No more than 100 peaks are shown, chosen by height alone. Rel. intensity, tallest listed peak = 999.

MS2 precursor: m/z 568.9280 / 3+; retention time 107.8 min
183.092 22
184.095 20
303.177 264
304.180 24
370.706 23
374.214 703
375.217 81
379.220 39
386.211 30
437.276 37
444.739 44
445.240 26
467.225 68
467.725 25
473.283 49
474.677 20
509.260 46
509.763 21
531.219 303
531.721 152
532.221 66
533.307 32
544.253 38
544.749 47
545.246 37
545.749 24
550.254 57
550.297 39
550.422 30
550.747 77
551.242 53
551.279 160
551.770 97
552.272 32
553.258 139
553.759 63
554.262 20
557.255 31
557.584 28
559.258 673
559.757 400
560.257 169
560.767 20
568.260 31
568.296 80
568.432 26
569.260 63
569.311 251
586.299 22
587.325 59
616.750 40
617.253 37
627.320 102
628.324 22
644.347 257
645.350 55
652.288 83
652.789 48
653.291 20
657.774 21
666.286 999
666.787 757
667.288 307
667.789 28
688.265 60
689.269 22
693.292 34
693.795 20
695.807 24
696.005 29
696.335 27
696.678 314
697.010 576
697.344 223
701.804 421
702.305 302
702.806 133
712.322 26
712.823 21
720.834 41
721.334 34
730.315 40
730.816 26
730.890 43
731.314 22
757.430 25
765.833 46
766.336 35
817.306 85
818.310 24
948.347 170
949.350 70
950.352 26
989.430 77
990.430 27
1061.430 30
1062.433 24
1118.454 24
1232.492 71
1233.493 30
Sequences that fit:
1. YTYMEEMLGNVAGAR - 99%
Mods: none
Calculated mass: 1703.7647 Da
Backbone bonds with an ion: 9 of 14
Order taken from the database: Y1-T2, Y3-E5, G13-R15
Annotated peaks: y_3 +GAR = 303.177, y_4 +A = 374.214, y_5 +V = 473.283, y_6 +N = 587.325, y_7 +G = 644.347, y_8 +L = 757.430, y_8²⁺ = 379.220, y_9²⁺ +M = 444.739, y_10²⁺ +E = 509.260, y_13²⁺ +YME = 720.834, b_5 = 688.265, b_6 +E = 817.306, b_7 +M = 948.347, b_8 +L = 1061.430, b_9 +G = 1118.454, b_10 +N = 1232.492, y_7-NH3 = 627.320, y_8-NH3²⁺ = 370.706, y_13-NH3²⁺ = 712.322, y_3 M+1 = 304.180, y_4 M+1 = 375.217, y_9²⁺ M+1 = 445.240, y_10²⁺ M+1 = 509.763, y_7-NH3 M+1 = 628.324, y_7 M+1 = 645.350, b_5 M+1 = 689.269, y_13-NH3²⁺ M+1 = 712.823, y_13²⁺ M+1 = 721.334, b_6 M+1 = 818.310, b_7 M+1 = 949.350, b_7 M+2 = 950.352, b_8 M+1 = 1062.433, b_10 M+1 = 1233.493

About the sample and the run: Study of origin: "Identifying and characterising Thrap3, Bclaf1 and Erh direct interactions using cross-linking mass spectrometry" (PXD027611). Sampled organism(s): Mus musculus. Experimental condition: strain: mouse embryonic stem cells; material: nuclear extract; treatment: DSSO cross-linking; extract: anti-ARID1A immunoprecipitation, high-pH reversed-phase fractionated. Enzyme: trypsin. Fragmentation by CID; spectra measured on Orbitrap Fusion Lumos.